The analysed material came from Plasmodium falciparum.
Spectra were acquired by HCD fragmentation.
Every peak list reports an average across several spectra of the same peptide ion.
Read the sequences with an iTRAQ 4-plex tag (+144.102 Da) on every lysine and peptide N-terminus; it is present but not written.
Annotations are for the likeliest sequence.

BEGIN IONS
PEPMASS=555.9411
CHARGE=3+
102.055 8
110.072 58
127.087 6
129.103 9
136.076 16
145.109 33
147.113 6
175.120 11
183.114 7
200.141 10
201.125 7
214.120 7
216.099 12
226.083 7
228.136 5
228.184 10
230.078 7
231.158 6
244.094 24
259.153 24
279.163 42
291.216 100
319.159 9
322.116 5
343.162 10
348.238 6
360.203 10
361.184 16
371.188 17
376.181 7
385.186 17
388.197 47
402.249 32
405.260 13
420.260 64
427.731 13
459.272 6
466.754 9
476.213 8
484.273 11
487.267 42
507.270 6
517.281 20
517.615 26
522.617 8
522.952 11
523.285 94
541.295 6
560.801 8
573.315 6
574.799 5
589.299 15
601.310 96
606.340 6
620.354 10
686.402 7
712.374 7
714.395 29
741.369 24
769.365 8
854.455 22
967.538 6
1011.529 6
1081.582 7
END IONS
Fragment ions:
| m/z | ion |
|---|---|
| 291.22 | y1 |
| 420.26 | y2 |
| 279.16 | y3(2+) |
| 259.15 | b1 |
| 388.20 | b2 |
| 487.27 | b3 |
| 601.31 | b4 |
| 714.40 | b5 |
| 402.25 | y2-18 |
| 741.37 | y5-98 |
| 371.19 | y5-98(2+) |
| 854.46 | y6-98 |
| 427.73 | y6-98(2+) |
| 967.54 | y7-98 |
| 484.27 | y7-98(2+) |
| 1081.58 | y8-98 |
| 541.30 | y8-98(2+) |
| 1011.53 | b8-98 |
| 574.80 | b9-98(2+) |
| 231.16 | a1 |
| 360.20 | a2 |
| 459.27 | a3 |
| 573.32 | a4 |
| 686.40 | a5 |
| 523.29 | prec-98(3+) |
| 200.14 | internal NL-28 |
| 214.12 | internal VN |
| 228.14 | internal NL |
| 343.16 | internal EVN |
| 102.06 | immonium E |
| 110.07 | immonium H |
| 145.11 | tag ion |
Best match: NEVNLIS[Phospho]DHEK
Probability: 0.99
Modified residues: phosphorylation on S7
Elemental formula: C62[13C]6H113N18[15N]2O26P
Share of listed intensity explained: 72%